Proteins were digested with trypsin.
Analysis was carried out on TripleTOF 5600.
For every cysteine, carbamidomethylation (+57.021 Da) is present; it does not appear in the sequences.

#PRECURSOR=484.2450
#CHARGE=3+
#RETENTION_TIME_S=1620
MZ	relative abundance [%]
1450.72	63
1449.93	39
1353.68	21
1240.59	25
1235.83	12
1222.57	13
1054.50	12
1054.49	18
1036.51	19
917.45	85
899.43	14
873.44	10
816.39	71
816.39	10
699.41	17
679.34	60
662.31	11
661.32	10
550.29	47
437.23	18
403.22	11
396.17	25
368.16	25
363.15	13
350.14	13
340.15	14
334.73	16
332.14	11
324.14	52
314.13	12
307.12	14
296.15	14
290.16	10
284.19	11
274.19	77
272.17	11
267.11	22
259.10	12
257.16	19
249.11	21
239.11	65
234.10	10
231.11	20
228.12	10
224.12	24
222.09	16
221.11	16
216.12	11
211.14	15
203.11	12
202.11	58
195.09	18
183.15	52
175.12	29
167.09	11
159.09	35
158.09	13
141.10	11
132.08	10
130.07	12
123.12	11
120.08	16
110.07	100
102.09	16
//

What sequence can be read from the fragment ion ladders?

The 3+ precursor at m/z 484.2450 corresponds to a neutral mass of 1449.713 Da.

From the C-terminus, the y series, with water plus one proton (19.018) as its origin:
y1 175.12: +156.10 = R
y2 274.19: +99.07 = V
y3 403.22: +129.03 = E
y4 550.29: +147.07 = F
y5 679.34: +129.05 = E
y6 816.39: +137.05 = H
y7 917.45: +101.06 = T
y8 1054.50: +137.05 = H
y9 1240.59: +186.09 = W
y10 1353.68: +113.09 = L/I
Mass difference, last y ion to MH+: 97.04 = P

This spectrum was matched to PLWHTHEFEVR, which has a computed mass of 1449.715 Da. The steps do not tell L from I, so the letters chosen there are not shown by the ladders.

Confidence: 99%
Peak identities: Imm-H = 110.07, Imm-F = 120.08, y(1)-NH3 = 158.09, Imm-W = 159.09, y(1) = 175.12, a(2) = 183.15, b(2) = 211.14, internal HT = 239.11, y(2)-NH3 = 257.16, internal HE = 267.11, y(2) = 274.19, internal WH-CO = 296.15, internal WH = 324.14, y(3) = 403.22, internal LWH = 437.23, y(4) = 550.29, y(5)-H2O = 661.32, y(5)-NH3 = 662.31, y(5) = 679.34, y(6) = 816.39, y(7)-H2O = 899.43, y(7) = 917.45, y(8)-H2O = 1036.51, y(8) = 1054.50, y(9)-H2O = 1222.57, y(9) = 1240.59, y(10) = 1353.68, precursor = 1450.72